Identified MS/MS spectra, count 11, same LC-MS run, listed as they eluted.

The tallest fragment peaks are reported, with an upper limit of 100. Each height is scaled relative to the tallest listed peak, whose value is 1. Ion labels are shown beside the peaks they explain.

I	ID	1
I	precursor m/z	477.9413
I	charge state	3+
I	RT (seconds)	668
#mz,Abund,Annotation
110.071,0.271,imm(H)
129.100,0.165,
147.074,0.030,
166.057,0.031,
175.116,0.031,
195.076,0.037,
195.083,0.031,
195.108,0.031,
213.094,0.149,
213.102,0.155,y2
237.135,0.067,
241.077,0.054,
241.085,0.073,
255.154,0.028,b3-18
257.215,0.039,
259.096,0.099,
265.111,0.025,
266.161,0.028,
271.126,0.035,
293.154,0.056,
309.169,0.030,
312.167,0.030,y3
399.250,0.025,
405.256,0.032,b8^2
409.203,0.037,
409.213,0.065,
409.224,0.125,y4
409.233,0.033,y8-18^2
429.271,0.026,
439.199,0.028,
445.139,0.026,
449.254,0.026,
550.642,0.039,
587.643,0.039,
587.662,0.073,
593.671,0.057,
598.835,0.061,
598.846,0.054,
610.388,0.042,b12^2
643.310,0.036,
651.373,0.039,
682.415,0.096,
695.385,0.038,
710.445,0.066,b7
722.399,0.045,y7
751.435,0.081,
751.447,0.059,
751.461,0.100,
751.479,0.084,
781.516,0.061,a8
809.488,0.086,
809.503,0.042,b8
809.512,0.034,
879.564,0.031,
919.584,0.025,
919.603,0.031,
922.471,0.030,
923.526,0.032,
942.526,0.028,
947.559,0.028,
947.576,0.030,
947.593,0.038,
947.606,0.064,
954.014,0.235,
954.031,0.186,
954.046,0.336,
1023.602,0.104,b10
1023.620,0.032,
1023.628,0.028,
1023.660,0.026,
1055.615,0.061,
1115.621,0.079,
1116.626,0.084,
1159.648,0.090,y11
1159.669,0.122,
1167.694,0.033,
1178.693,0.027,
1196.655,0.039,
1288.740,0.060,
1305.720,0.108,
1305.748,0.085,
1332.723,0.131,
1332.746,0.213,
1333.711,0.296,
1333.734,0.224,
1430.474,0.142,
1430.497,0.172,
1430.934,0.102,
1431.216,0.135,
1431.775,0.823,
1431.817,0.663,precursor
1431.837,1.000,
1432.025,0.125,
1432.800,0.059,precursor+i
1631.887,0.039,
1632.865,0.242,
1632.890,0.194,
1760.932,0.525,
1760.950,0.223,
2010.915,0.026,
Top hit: GSKPRAIVVDPVHG, probability 90%

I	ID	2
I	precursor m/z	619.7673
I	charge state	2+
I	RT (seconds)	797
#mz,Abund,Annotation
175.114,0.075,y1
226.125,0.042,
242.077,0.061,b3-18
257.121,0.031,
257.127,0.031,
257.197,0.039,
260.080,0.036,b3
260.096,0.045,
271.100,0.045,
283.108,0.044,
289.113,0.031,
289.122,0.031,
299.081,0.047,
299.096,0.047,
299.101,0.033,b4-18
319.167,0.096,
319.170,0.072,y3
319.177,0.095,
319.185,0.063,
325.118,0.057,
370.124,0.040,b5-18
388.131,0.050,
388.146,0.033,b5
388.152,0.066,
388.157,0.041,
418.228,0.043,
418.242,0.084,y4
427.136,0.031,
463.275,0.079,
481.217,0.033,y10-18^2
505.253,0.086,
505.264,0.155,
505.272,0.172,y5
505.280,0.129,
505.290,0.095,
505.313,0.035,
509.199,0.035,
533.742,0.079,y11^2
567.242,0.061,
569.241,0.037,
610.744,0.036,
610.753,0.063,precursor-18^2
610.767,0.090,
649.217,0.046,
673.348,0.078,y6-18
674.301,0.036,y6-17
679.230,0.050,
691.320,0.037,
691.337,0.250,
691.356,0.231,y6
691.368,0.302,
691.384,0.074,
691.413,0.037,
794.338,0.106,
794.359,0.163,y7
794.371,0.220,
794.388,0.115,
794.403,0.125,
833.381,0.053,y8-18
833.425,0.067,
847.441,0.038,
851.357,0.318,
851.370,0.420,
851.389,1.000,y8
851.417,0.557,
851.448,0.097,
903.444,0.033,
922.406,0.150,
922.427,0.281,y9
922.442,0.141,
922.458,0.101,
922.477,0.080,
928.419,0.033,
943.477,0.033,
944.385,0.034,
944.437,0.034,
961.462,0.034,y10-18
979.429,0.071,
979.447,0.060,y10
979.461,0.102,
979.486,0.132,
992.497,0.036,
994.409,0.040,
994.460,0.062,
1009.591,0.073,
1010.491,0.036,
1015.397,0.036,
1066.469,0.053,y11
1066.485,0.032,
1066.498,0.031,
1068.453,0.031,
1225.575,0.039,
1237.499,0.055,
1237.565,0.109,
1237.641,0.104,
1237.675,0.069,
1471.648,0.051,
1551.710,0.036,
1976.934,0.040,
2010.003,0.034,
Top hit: GDSGAGCWSVSGR, probability 99%

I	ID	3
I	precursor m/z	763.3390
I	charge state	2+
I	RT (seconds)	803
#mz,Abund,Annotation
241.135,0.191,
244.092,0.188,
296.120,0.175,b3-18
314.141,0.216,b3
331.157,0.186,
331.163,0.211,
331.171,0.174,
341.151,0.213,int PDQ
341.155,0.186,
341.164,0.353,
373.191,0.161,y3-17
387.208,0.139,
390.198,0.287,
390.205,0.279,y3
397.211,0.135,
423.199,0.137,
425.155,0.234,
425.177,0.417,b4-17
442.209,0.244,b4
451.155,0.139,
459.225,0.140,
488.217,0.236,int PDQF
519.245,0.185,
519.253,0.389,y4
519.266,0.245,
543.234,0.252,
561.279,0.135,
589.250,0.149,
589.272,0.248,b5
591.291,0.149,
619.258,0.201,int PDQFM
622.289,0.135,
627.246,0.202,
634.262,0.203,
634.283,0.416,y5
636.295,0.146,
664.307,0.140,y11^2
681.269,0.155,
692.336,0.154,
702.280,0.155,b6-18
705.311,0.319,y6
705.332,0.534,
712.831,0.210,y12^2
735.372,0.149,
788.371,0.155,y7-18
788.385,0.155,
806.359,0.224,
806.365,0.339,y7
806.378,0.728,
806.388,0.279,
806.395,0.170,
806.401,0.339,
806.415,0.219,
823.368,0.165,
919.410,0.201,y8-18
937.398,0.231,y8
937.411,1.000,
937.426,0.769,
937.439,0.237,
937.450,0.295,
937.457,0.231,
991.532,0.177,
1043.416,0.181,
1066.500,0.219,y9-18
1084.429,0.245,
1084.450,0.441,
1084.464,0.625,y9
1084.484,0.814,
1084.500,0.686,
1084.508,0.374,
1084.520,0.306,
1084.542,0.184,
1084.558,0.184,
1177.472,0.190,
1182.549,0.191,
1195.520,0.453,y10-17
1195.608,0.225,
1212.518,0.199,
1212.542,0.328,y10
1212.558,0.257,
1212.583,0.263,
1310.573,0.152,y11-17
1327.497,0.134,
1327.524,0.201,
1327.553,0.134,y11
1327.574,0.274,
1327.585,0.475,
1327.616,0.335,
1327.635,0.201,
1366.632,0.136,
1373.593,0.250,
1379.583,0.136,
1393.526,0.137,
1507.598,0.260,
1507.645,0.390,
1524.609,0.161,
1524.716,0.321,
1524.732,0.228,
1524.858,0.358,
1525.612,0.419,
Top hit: TPDQFMTADETRN, probability 99%

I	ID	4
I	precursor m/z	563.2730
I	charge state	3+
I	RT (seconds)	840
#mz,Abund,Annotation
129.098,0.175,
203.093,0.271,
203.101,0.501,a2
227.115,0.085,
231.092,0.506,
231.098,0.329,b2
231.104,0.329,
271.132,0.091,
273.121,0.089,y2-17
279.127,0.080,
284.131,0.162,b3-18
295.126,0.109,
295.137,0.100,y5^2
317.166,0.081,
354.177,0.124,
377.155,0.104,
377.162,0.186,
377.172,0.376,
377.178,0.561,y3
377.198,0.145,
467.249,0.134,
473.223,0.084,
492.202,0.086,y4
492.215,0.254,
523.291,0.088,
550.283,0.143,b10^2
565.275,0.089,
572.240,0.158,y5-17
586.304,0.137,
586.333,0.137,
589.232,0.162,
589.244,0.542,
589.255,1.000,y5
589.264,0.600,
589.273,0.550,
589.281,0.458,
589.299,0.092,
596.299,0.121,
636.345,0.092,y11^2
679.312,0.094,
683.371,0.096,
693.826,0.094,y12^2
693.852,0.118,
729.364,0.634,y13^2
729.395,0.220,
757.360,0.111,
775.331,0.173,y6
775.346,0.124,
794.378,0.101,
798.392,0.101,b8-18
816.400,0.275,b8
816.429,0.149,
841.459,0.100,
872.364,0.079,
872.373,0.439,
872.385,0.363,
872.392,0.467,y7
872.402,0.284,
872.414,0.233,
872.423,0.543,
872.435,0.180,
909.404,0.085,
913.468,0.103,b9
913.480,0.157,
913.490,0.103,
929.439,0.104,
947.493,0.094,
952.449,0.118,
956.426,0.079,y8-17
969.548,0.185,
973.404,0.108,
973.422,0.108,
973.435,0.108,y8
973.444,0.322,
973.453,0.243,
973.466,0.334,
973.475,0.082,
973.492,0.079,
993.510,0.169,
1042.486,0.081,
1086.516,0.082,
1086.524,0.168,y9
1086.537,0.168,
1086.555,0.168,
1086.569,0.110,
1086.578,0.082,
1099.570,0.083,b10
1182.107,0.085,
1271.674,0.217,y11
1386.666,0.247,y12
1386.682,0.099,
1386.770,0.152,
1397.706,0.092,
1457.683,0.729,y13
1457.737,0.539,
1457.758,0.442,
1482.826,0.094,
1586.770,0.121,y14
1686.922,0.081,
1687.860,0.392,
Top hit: TEADGKITPWPDSRD, probability 99%

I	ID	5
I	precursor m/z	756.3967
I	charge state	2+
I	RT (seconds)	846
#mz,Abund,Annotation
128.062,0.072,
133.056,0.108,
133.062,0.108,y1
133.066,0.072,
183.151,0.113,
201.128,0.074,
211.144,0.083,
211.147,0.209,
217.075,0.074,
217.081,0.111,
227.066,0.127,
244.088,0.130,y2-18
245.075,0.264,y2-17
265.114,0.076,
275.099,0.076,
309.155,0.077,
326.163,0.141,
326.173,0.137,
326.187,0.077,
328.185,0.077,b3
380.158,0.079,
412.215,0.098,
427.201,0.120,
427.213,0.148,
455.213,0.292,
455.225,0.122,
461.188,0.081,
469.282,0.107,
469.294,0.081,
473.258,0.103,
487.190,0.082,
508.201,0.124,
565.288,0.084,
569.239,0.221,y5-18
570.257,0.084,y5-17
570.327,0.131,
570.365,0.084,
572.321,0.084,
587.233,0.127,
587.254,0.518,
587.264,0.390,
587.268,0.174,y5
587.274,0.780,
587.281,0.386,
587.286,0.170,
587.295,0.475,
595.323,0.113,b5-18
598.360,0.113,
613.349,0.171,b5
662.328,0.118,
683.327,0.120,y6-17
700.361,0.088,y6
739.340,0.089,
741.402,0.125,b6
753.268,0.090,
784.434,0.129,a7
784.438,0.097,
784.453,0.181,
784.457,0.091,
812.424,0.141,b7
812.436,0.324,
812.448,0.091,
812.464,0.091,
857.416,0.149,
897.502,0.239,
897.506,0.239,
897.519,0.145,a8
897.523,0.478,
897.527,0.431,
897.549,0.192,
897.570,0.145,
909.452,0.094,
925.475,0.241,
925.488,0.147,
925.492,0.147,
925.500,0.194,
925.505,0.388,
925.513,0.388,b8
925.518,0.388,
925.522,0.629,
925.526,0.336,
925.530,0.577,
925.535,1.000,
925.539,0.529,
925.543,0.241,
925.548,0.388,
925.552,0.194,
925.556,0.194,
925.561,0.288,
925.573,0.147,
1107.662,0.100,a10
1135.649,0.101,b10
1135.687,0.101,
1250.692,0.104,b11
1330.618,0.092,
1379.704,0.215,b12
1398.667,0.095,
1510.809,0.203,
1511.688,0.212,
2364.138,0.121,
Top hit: VVEERQAIPLDEN, probability 90%

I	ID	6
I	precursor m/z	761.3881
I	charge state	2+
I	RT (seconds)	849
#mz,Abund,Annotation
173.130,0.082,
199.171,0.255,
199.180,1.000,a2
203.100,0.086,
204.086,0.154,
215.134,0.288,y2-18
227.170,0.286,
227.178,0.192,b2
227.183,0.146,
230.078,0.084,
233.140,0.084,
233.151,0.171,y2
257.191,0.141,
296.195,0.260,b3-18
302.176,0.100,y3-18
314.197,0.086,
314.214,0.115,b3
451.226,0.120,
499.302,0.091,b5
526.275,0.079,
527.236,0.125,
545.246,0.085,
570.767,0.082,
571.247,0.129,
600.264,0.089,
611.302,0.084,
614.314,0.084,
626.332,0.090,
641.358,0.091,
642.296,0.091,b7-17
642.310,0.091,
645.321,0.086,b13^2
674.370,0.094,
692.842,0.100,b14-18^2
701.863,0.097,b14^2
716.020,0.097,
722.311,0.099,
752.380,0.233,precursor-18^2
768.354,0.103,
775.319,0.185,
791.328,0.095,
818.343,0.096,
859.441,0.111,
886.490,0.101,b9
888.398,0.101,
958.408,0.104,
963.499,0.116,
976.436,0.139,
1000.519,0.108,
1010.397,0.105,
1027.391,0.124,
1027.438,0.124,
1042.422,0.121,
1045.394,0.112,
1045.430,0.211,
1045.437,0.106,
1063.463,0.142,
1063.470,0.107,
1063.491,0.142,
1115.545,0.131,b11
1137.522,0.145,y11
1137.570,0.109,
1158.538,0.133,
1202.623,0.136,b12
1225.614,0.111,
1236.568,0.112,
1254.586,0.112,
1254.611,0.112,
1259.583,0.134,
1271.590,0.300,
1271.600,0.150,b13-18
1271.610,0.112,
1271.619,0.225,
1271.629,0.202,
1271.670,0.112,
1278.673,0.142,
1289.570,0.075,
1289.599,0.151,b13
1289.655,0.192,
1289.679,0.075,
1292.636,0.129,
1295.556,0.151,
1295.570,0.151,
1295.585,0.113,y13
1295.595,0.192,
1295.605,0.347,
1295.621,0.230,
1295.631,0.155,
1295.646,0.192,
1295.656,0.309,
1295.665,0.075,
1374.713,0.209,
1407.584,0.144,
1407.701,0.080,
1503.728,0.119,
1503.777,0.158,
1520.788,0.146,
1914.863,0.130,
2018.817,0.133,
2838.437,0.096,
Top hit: IISANGCKVDNSSLT, probability 99%

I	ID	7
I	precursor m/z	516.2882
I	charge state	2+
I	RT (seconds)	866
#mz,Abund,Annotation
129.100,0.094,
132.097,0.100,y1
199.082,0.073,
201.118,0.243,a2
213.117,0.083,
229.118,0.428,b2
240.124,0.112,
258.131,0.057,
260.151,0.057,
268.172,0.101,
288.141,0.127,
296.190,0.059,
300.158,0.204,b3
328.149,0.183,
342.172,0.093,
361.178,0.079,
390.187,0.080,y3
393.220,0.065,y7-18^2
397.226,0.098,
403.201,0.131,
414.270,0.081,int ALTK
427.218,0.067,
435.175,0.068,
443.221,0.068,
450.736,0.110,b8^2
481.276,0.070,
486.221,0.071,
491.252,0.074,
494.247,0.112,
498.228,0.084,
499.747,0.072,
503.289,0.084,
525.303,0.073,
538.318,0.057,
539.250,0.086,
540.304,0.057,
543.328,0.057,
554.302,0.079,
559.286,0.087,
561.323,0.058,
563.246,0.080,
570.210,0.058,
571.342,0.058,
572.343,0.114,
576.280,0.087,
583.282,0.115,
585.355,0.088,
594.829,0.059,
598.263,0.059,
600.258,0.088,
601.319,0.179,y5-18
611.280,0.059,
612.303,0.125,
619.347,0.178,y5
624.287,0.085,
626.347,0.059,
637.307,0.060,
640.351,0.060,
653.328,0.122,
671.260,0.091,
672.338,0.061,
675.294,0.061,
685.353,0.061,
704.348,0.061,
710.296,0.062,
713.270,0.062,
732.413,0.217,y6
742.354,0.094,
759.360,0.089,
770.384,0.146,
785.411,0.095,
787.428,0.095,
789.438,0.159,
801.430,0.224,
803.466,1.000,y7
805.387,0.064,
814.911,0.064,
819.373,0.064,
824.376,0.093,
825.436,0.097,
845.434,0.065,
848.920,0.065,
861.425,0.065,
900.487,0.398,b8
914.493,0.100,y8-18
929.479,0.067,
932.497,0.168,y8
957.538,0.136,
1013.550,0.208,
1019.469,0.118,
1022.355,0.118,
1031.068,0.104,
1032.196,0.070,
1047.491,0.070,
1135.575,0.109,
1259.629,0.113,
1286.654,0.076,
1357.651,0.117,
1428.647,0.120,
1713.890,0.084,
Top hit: VEALTKEEL, probability 99%

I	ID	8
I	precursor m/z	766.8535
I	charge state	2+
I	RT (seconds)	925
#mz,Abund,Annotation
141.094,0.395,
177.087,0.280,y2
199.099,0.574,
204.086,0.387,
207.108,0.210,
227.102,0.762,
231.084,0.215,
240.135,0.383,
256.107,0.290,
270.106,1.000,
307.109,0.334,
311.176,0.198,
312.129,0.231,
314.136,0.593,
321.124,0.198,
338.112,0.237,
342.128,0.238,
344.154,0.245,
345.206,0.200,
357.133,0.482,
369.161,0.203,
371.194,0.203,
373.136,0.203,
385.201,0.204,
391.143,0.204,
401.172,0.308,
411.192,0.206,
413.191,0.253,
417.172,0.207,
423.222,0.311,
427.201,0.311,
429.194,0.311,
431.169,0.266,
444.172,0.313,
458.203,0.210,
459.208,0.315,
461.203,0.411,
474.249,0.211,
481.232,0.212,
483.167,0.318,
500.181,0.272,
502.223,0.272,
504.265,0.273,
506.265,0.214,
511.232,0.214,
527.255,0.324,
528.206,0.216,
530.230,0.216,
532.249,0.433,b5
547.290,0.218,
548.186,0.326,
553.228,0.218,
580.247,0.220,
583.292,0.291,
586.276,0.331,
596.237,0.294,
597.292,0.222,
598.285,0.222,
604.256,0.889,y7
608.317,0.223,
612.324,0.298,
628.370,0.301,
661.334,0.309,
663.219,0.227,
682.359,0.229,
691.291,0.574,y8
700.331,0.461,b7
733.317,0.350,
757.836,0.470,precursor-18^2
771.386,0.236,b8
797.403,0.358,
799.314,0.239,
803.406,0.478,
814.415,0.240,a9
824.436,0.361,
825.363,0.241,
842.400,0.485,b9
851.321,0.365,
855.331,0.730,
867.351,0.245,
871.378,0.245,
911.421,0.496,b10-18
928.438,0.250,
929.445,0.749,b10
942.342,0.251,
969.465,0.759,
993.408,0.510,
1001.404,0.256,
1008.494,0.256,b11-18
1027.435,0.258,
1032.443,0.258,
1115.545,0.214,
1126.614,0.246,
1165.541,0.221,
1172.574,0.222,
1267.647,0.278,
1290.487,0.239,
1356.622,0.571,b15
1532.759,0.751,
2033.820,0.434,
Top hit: APESFPAAASPGDSATG, probability 90%

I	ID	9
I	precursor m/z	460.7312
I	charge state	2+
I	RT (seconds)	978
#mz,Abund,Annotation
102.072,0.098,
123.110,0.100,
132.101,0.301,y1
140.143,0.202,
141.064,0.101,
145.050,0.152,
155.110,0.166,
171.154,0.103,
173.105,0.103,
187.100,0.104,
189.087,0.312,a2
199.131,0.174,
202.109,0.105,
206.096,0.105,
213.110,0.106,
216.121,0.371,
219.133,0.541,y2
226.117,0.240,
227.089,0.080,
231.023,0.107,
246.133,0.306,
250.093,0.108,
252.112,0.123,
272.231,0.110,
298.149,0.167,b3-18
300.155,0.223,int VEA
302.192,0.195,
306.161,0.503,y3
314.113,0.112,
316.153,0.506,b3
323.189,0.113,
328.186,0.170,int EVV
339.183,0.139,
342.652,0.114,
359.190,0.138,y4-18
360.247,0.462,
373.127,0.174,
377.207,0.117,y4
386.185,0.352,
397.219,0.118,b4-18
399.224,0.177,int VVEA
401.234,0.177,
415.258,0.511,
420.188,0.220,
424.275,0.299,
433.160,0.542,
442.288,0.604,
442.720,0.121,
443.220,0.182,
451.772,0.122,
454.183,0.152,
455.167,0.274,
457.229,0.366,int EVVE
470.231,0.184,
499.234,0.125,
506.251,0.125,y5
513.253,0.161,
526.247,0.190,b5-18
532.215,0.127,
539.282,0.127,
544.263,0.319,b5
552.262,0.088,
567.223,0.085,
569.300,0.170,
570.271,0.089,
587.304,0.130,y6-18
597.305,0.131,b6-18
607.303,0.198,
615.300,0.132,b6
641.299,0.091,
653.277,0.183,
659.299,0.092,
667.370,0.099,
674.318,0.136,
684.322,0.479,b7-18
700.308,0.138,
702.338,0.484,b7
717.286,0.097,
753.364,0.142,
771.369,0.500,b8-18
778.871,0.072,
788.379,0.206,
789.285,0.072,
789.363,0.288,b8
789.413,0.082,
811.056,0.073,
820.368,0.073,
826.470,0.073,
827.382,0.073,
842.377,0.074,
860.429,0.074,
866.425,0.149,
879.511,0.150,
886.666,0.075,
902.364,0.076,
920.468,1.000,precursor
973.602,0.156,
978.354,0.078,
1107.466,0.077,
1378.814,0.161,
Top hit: SEVVEASSL, probability 99%

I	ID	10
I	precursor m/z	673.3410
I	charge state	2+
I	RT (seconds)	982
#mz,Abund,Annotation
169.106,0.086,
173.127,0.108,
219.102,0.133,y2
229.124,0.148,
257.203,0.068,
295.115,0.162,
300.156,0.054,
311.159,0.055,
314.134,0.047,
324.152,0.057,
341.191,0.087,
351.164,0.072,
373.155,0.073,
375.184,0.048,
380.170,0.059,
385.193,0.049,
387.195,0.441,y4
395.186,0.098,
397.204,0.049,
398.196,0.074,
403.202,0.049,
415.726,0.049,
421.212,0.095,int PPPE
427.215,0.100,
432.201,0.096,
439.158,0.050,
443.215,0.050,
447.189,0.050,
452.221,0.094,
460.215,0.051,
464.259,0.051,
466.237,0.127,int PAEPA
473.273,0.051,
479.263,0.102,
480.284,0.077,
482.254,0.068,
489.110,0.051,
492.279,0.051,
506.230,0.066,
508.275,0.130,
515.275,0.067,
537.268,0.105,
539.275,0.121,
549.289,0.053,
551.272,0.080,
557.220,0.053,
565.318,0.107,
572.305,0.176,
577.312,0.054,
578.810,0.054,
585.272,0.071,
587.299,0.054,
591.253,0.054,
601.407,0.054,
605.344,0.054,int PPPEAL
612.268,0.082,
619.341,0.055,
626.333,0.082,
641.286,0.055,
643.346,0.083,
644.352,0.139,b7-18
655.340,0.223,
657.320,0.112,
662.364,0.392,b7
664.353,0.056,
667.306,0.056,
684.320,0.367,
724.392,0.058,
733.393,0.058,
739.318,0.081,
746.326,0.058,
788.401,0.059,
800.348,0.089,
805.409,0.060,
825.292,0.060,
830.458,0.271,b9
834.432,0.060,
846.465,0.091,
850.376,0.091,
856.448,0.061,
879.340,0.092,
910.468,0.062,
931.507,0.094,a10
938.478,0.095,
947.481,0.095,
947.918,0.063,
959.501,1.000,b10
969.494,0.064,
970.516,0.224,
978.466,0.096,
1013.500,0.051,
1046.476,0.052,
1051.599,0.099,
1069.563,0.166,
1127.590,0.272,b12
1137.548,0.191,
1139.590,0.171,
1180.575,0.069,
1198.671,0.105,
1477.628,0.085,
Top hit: GPPPEALPAEPAAE, probability 90%

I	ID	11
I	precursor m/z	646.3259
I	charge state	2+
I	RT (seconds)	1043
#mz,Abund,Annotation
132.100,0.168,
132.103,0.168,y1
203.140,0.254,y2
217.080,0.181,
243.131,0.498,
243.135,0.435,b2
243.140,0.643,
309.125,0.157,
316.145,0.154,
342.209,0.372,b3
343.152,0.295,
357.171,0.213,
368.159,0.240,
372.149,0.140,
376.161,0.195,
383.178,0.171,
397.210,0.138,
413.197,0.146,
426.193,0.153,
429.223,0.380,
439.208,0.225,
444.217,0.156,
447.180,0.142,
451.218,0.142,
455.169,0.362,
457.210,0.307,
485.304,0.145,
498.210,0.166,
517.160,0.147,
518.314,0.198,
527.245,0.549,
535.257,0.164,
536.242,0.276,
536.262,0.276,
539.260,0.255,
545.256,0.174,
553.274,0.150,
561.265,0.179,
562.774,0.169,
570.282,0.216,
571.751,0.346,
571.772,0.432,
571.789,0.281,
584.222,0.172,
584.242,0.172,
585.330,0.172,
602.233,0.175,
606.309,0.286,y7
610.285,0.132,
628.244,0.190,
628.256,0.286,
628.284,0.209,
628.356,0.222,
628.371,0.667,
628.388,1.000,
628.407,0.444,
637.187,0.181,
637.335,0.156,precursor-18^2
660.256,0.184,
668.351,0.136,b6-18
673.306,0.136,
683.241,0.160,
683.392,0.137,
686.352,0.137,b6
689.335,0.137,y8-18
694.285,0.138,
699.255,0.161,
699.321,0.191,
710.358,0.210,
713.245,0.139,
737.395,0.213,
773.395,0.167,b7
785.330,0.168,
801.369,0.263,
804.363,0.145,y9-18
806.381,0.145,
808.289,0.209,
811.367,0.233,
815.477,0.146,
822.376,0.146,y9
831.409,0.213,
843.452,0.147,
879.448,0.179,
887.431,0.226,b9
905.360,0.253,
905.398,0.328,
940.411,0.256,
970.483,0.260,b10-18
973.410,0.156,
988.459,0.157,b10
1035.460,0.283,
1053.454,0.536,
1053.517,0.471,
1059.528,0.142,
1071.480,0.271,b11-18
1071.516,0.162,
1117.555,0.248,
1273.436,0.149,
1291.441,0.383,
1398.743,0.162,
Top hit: IEVQDTSGGTTAL, probability 90%

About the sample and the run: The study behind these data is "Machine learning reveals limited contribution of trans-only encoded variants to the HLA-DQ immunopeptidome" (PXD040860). Organism of origin: Homo sapiens. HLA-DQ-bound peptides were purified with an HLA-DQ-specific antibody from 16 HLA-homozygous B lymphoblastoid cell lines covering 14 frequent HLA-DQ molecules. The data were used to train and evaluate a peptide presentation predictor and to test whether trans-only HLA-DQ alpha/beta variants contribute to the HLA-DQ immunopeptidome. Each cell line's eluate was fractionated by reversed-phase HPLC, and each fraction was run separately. Sample details: run type: fraction series; strain: IHW09075; material: HLA-homozygous B lymphoblastoid cells; medium: RPMI with 15% fetal bovine serum and sodium pyruvate; extract: HLA-DQ-bound peptides (SPVL3 antibody affinity eluate); fraction: RP-HPLC fraction 18. Undigested sample; no protease applied. Acquisition instrument: TripleTOF 5600.